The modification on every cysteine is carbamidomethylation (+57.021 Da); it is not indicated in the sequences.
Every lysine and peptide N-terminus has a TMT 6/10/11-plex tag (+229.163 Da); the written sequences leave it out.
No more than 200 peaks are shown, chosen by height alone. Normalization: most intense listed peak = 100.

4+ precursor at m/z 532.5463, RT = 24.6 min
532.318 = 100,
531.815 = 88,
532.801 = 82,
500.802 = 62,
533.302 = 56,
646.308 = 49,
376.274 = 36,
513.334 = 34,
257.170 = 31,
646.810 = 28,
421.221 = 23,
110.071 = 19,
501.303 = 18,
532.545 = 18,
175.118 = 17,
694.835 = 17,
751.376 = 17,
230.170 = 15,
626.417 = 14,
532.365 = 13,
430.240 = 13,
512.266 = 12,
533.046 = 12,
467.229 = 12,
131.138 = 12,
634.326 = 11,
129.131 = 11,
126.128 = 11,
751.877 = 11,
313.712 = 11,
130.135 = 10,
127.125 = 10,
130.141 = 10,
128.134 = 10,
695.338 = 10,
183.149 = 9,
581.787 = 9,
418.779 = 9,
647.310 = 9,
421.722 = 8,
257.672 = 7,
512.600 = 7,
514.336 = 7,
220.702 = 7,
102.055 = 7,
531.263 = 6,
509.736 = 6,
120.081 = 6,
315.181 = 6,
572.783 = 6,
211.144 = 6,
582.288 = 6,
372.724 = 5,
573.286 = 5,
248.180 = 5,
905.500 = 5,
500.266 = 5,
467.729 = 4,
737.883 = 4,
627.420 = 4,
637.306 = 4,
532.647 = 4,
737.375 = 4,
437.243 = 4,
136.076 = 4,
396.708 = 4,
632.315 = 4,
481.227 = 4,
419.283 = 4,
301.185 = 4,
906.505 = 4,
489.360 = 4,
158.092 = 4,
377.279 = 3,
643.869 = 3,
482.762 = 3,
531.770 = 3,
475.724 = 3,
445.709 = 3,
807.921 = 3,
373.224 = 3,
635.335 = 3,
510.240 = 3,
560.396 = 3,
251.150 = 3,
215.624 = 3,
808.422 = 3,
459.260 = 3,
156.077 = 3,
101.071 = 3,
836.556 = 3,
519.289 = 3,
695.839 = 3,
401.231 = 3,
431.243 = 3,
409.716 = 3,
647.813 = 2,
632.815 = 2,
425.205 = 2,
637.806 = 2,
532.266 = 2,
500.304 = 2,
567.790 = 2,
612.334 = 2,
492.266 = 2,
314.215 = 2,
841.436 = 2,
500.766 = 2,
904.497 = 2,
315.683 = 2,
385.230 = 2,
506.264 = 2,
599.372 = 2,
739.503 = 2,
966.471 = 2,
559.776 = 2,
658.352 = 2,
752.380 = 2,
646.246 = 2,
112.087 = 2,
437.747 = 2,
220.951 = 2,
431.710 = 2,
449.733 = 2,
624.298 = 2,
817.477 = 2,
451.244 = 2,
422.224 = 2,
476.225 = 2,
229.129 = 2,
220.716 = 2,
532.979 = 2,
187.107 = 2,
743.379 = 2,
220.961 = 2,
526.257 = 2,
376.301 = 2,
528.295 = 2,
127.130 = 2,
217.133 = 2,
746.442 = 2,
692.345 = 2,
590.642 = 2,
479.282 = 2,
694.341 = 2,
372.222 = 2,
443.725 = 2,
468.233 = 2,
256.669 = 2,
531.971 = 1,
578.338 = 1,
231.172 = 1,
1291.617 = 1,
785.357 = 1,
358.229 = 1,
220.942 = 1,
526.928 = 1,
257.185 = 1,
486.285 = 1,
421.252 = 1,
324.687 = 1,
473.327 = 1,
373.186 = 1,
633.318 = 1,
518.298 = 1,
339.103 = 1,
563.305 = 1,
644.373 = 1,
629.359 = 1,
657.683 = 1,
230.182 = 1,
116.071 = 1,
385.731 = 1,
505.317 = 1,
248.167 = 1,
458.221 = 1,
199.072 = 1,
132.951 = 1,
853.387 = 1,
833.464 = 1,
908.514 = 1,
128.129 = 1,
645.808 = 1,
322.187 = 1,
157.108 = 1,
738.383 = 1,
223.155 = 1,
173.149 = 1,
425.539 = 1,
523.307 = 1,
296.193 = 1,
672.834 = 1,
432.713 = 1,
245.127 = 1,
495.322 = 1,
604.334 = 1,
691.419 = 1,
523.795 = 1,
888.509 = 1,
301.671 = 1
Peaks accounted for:
y1+	376.274
y2+	513.334
y2++	257.170
y3+	626.417
y3++	313.712
y4+	739.503
y5+	836.556
y5++	418.779
y9++	643.869
b4+	629.359
b4++	315.181
b6+	841.436
b6++	421.221
b7++	449.733
b9++	581.787
b10+	1291.617
b10++	646.308
b11++	694.835
b12++	751.376
b13++	807.921
y2-H2O+	495.322
b4-NH3+	612.334
b9-H2O++	572.783
b10-H2O++	637.306
prec++++	532.545
internal PI-CO	183.149
internal PI	211.144
internal LH-CO	223.155
internal LH	251.150
imm(E)	102.055
imm(H)	110.071
imm(R-NH3)	112.087
imm(Y)	136.076
intact tag	230.170
reporter	126.128
reporter	127.125
reporter	127.130
reporter	128.129
reporter	128.134
reporter	129.131
reporter	130.135
reporter	130.141
reporter	131.138
intact tag 13C	231.172
y2++ 13C	257.672
y3++ 13C	314.215
b4++ 13C	315.683
y1+ 13C	377.279
y5++ 13C	419.283
b6++ 13C	421.722
b6++ 13C2	422.224
y2+ 13C	514.336
b9-H2O++ 13C	573.286
b9++ 13C	582.288
y3+ 13C	627.420
b10-H2O++ 13C	637.806
y9++ 13C	644.373
b10++ 13C	646.810
b10++ 13C2	647.310
b10++ 13C3	647.813
b11++ 13C	695.338
b11++ 13C2	695.839
b12++ 13C	751.877
b12++ 13C2	752.380
b13++ 13C	808.422
Top candidate: GRGEPN[+0.9840]GYTEPILHK
Assignment confidence: 0.98
Molecular formula: C89[13C]8H153N23[15N]2O28
Theoretical neutral mass: 2126.1526 Da
Error: +1.6 ppm
Bond coverage: 9 of 14
Protein: Malate synthase G (glcB, A0ABX6NK01)
Neutral mass: 2126.156 Da
Order taken from the database: G1-E4, P5-N6, Y8-T9

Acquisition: Organism: Oceanidesulfovibrio marinus. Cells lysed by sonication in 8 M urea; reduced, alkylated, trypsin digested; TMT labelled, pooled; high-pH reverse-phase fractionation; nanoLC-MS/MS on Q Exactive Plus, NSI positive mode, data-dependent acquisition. Recorded for this sample: run type: fraction series; strain: CS1; material: cells. For digestion, trypsin was used. Note that the data were acquired on Q Exactive Plus with HCD fragmentation.